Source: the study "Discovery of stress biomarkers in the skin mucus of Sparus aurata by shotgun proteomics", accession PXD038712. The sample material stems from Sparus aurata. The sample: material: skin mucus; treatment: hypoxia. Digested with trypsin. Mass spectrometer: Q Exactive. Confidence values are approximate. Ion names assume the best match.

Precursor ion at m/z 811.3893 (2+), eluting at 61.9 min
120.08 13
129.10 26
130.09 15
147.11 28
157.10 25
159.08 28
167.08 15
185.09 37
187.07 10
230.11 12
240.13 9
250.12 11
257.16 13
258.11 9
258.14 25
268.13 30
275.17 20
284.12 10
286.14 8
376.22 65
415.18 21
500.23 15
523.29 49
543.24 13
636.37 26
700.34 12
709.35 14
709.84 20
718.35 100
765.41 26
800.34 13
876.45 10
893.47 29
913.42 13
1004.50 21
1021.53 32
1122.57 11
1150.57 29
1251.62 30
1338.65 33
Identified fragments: 147.11 y1 | 275.17 y2 | 376.22 y3 | 523.29 y4 | 636.37 y5 | 765.41 y6 | 893.47 y7 | 1021.53 y8 | 1150.57 y9 | 1251.62 y10 | 1338.65 y11 | 718.35 y12^2+ | 187.07 b2 | 284.12 b3 | 129.10 y1-H2O | 130.09 y1-NH3 | 257.16 y2-H2O | 258.14 y2-NH3 | 876.45 y7-NH3 | 1004.50 y8-NH3 | 709.35 y12-H2O^2+ | 709.84 y12-NH3^2+ | 159.08 a2 | 157.10 PS-CO internal | 167.08 PS-H2O internal | 185.09 PS internal | 230.11 TQ internal | 258.11 EQ internal | 268.13 PST-H2O internal | 286.14 PST internal | 415.18 PSTE internal | 543.24 PSTEQ internal | 120.08 immonium F
Interpretation: DAPSTEQQELFTQK - 0.99
Molecular formula: C69H108N18O27; Monoisotopic mass: 1620.7631 Da; Precursor mass error: +0.6 ppm; Intensity explained: 91%; Bonds covered: 12 of 13; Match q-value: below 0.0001; Source protein: Serine/threonine protein phosphatase 2A regulatory subunit (PPP2R5A, A0A671VE42); Taxon: Sparus aurata; Neutral mass: 1620.764 Da; Order not fixed by the main ion series: D1-A2